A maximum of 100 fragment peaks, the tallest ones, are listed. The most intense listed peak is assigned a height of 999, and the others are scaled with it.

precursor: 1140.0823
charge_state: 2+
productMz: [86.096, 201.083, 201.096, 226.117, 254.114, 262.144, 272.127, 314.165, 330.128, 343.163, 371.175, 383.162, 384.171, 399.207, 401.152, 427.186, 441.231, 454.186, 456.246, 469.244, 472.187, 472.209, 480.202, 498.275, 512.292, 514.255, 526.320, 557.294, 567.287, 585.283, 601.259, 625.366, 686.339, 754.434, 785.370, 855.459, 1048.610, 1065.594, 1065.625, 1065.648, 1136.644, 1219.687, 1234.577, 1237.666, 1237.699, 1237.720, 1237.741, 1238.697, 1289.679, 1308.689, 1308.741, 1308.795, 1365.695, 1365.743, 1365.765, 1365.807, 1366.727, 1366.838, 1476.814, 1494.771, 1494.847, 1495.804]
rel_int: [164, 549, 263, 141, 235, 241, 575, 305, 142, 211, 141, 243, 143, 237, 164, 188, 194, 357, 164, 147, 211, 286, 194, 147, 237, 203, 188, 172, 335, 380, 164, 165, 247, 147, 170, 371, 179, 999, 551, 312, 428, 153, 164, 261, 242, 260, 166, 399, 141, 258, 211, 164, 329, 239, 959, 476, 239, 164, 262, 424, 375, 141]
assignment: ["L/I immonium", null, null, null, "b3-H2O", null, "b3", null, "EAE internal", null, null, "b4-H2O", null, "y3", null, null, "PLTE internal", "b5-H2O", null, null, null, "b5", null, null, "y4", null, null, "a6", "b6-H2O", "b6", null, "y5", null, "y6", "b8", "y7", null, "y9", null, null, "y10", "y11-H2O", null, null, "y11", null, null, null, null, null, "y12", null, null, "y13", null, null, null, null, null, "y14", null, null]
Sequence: EAAEAIEAEGATAPLTELLHSR - 99%
PTMs: none
Elemental formula: C97H159N27O36
Monoisotopic mass: 2278.1441 Da
Mass error: +2.6 ppm
Intensity explained: 42%
Bonds covered: 14 of 21
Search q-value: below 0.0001
Species: Homo sapiens
Precursor neutral mass: 2278.150 Da

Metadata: The sample was taken from Homo sapiens. Recorded for this sample: material: induced pluripotent stem cells; strain: 32R1-P32. Digestion protease: trypsin. Spectrometer: TripleTOF 5600.